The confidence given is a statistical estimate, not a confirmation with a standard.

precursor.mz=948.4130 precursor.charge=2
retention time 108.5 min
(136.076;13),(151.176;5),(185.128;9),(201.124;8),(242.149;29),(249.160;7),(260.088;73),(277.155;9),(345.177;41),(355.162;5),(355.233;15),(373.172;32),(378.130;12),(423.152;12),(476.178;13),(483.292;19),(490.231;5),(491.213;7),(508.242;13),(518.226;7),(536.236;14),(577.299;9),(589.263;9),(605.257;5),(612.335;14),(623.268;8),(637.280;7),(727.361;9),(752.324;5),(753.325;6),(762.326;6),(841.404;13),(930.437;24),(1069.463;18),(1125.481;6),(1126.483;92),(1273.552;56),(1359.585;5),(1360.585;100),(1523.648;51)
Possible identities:
1. SGDIYSFGC(+125.05)NDEGALGR(+10.01) - firm, 99%
Modified residues: N-ethylmaleimide on C9 and a heavy SILAC label on R17; Molecular formula: C73[13C]6H116N18[15N]4O30S; Precursor mass error: +4.4 ppm; Explained intensity: 86%; Bond coverage: 13 of 16; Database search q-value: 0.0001; Taxon: Drosophila melanogaster
Peak identities: 136.076 immonium Y | 185.128 y1 | 242.149 y2 | 249.160 int(IY-28) | 260.088 b3 | 277.155 int(IY) | 345.177 a4 | 355.162 b4-18 | 355.233 y3 | 373.172 b4 | 483.292 y5 | 508.242 a5 | 518.226 b5-18 | 536.236 b5 | 605.257 b6-18 | 612.335 y6 | 623.268 b6 | 637.280 y11^2 | 727.361 y7 | 752.324 b7-18 | 753.325 y13-18^2 | 762.326 y13^2 | 841.404 y8 | 1069.463 y9 | 1126.483 y10 | 1273.552 y11 | 1360.585 y12 | 1523.648 y13

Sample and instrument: The sample was prepared from Drosophila melanogaster. Sample conditions: strain: S2R+; material: cells; silac mix: Hakai knockdown (heavy) vs lacZ control knockdown (light), forward. Proteolytic enzyme: trypsin. Instrument: Q Exactive Plus (fragmentation by HCD).